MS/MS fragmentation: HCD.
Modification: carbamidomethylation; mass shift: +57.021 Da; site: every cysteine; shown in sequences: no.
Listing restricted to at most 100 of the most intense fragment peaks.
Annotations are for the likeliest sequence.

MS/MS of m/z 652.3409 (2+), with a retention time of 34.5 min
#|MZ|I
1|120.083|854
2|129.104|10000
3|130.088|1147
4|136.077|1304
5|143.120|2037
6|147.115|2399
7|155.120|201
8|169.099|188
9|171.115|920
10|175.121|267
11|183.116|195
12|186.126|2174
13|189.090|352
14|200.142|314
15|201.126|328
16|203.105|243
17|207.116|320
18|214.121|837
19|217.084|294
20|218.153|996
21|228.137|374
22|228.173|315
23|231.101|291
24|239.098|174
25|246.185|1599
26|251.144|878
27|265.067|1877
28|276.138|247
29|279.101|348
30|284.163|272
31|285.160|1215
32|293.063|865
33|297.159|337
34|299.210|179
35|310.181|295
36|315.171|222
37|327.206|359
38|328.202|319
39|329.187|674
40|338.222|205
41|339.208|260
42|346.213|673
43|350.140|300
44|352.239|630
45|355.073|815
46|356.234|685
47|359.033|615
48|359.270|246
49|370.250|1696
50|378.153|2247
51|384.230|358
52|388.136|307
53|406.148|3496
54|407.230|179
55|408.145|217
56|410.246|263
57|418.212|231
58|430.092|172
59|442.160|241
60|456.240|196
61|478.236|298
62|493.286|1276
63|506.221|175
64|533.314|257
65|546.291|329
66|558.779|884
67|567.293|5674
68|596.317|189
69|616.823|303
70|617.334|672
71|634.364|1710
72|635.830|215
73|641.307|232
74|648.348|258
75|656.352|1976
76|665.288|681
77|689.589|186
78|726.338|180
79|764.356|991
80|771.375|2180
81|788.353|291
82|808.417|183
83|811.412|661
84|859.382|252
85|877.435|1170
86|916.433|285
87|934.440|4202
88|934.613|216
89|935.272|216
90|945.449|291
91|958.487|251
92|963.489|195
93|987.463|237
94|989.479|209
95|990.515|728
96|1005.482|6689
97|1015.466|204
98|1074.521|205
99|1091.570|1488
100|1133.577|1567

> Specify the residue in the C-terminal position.
Lysine (K).

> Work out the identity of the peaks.
147.115  y1
218.153  y2
346.213  y3
493.286  y4
656.352  y5
771.375  y6
934.440  y7
1005.482  y8
1133.577  y9
567.293  y9 2+
171.115  b1
299.210  b2
370.250  b3
533.314  b4
648.348  b5
811.412  b6
958.487  b7
129.104  y1-H2O
130.088  y1-NH3
200.142  y2-H2O
201.126  y2-NH3
328.202  y3-H2O
329.187  y3-NH3
916.433  y7-H2O
987.463  y8-H2O
558.779  y9-NH3 2+
352.239  b3-H2O
143.120  a1
276.138  internal-FQ
279.101  internal-YD
350.140  internal-AYD
478.236  internal-KAYD
120.083  imm. F
136.077  imm. Y

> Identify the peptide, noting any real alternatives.
[Acetyl]-KKAYDYFQAK
Match confidence: near certain, 99%

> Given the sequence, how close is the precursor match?
Error in ppm: +4.9 (calculated m/z 652.3377).

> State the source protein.
Na(+)/H(+) exchange regulatory cofactor NHE-RF3 (PDZK1, Q5T2W1), residues 457 to 466; it is shared, with other genes numbering 1.